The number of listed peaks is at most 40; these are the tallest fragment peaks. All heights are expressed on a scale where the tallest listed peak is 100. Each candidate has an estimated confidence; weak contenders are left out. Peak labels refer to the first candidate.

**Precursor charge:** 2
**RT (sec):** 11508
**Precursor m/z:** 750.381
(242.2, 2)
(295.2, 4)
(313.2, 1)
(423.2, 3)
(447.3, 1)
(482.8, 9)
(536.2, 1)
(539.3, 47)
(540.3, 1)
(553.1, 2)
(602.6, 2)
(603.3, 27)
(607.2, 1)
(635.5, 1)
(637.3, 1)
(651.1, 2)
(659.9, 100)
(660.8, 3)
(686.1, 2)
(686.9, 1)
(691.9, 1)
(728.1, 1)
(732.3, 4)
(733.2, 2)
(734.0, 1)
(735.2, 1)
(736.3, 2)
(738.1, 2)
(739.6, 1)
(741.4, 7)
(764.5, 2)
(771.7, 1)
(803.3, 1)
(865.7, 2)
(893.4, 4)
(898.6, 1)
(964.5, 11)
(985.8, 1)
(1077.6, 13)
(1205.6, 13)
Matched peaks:
| m/z | ion |
|---|---|
| 295.2 | y2+ |
| 423.2 | y3+ |
| 893.4 | b6+ |
| 964.5 | b7+ |
| 1077.6 | b8+ |
| 1205.6 | b9+ |
| 741.4 | parent-H2O++ |
Candidate: (+229.16)-AGNYEEALQLY
Reliability: very high, 99%
Formula: C65[13C]4H103N14[15N]O22
Bond coverage: 4 of 10
Protein: Vacuolar protein sorting 4 homolog B (Vps4b, A0ABK0L781)
Termini: one end was not made by the enzyme
Stretches of unproven order: A1-E6, L10-Y11

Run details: Material from Rattus norvegicus was analysed. Sample conditions: strain: Han Wistar (RjHan:WI); time: 12 weeks on diet; diet: CDAA and CSAA animals mixed in one TMT plex. The proteins were cleaved with trypsin. Acquired on Orbitrap Fusion Lumos with CID. Expect fragment mass errors of up to 0.5 m/z.